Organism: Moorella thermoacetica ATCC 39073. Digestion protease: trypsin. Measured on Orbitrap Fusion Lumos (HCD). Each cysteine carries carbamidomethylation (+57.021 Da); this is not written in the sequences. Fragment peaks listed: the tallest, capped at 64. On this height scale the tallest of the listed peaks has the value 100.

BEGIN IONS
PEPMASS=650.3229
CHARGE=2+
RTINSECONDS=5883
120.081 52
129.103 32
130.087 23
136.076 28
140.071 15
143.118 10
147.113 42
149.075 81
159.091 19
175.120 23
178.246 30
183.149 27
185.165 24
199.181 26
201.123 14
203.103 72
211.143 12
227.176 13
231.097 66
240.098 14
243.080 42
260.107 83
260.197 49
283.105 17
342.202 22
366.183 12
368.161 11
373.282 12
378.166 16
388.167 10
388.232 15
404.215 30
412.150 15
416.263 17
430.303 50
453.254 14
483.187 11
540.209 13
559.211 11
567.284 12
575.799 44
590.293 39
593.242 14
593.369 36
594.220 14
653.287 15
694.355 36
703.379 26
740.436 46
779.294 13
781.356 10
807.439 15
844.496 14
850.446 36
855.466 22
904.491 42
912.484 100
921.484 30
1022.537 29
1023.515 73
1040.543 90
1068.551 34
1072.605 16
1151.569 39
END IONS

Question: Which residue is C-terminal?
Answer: K, that is, lysine.

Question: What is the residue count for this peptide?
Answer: Residues: 11.

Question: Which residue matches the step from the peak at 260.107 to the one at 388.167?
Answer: A difference of 128.060 is observed; it matches glutamine (Q), residue mass 128.059.

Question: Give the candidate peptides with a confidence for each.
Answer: MQQGDFYGILK 99%

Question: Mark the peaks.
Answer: 120.081 -> Imm-F, 129.103 -> y1-18, 130.087 -> y1-17, 136.076 -> Imm-Y, 147.113 -> y1, 199.181 -> int(IL-28), 227.176 -> int(IL), 243.080 -> b2-17, 260.107 -> b2, 260.197 -> y2, 368.161 -> int(FYG), 373.282 -> y3, 388.167 -> b3, 430.303 -> y4, 483.187 -> int(GDFY), 575.799 -> y10-18(2+), 593.369 -> y5, 740.436 -> y6, 855.466 -> y7, 912.484 -> y8, 1022.537 -> y9-18, 1023.515 -> y9-17, 1040.543 -> y9, 1151.569 -> y10-17